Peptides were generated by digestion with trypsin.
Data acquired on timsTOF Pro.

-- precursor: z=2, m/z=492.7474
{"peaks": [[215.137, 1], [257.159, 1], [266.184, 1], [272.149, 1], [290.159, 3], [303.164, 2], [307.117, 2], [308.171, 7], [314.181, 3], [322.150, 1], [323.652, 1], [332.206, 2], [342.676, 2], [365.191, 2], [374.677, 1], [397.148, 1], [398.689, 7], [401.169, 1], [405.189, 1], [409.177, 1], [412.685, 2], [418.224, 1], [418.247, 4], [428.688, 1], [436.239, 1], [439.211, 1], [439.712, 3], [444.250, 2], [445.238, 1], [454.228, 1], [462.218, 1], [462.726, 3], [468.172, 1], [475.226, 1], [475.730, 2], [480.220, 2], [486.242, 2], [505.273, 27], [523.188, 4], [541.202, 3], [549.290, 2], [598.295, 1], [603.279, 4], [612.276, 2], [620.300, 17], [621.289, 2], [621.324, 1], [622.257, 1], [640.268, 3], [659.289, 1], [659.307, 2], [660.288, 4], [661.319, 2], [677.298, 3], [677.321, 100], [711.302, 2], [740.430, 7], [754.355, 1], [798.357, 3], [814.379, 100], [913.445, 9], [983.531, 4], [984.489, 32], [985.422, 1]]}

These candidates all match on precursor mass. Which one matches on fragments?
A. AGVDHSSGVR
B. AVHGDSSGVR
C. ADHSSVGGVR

Candidate B. Per candidate, the matched b and y ions number 5 for A, 9 for B and 2 for C.

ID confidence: 99%
Peak labels: 677.321 [y7], 814.379 [y8], 984.489 [parent], 505.273 [y5], 620.300 [y6], 913.445 [y9], 398.689 [y8-H2O^2+], 308.171 [b3], 660.288 [y7-NH3], 290.159 [b3-H2O], 314.181 [y3-NH3], 365.191 [b4], 480.220 [b5], 711.302 [b8], 659.307 [y7-H2O], 397.148 [int. HGDS], 257.159 [y2-NH3]